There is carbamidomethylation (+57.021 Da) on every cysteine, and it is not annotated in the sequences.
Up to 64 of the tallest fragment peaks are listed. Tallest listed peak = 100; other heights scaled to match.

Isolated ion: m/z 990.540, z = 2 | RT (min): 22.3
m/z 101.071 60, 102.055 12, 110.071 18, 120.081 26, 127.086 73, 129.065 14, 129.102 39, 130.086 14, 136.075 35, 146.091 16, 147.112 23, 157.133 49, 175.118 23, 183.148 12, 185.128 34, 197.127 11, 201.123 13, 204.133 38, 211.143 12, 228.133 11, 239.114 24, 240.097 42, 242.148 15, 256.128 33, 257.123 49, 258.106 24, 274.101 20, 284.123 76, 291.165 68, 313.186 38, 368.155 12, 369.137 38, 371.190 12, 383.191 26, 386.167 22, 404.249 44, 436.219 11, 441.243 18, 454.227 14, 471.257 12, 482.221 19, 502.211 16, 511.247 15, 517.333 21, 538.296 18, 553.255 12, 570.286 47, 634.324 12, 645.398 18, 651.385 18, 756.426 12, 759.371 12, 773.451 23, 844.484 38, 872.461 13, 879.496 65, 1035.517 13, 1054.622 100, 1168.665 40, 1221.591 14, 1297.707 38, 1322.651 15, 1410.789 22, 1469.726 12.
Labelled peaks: 101.071 -> imm Q, 102.055 -> imm E, 129.102 -> y1-H2O, 130.086 -> y1-NH3, 147.112 -> y1, 157.133 -> a2, 185.128 -> b2, 204.133 -> y2, 291.165 -> y3, 313.186 -> b3, 368.155 -> QQE-H2O internal, 371.190 -> QEI internal, 386.167 -> QQE internal, 404.249 -> y4, 441.243 -> b4, 454.227 -> IENP internal, 517.333 -> y5, 538.296 -> PLAQQ internal, 553.255 -> b5-NH3, 570.286 -> b5, 651.385 -> PLAQQI internal, 756.426 -> y7-NH3, 773.451 -> y7, 844.484 -> y8, 1054.622 -> y10, 1168.665 -> y11, 1297.707 -> y12, 1410.789 -> y13
Peptide matches:
1. AIQQEIENPLAQQILSGK (99%)
Theoretical neutral mass: 1979.0688 Da
Intensity explained: 51%
Bonds covered: 14 of 17
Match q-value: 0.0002

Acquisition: Peptides were generated by digestion with trypsin. Which instrument and fragmentation? Q Exactive HF and HCD.